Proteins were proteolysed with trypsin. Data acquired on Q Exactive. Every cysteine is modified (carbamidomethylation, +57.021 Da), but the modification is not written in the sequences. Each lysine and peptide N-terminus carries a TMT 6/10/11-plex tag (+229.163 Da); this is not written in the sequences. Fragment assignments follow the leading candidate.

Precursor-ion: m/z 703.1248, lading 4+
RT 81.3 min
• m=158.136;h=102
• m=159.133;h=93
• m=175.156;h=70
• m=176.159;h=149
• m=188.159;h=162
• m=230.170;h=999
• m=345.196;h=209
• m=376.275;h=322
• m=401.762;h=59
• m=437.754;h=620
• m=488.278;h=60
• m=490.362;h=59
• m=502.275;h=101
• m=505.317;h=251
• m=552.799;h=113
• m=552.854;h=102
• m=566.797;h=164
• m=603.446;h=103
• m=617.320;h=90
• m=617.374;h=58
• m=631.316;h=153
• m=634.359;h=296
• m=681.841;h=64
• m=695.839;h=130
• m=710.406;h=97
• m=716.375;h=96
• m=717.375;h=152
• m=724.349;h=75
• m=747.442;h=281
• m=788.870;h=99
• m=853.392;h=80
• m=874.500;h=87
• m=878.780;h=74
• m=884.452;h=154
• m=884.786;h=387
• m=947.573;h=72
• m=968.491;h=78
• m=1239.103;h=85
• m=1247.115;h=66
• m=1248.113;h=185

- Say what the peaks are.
  230.170 (whole tag), 437.754 (b4++), 376.275 (y1), 634.359 (y3), 747.442 (y4), 505.317 (y2), 345.196 (b1), 566.797 (b6++), 631.316 (b7++), 695.839 (b8++), 552.854 (y5++), 502.275 (b5++), 788.870 (b10++), 710.406 (y8++), 874.500 (b4), 853.392 (b11++), 968.491 (y12++), 724.349 (b9++), 617.374 (y6++)

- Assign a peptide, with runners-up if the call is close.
  DKGDEEEEGEEKLEEK
Confidence: 99%
Other contenders: -

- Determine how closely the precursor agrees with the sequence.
  A theoretical m/z of 703.1245 puts the error at +0.5 ppm.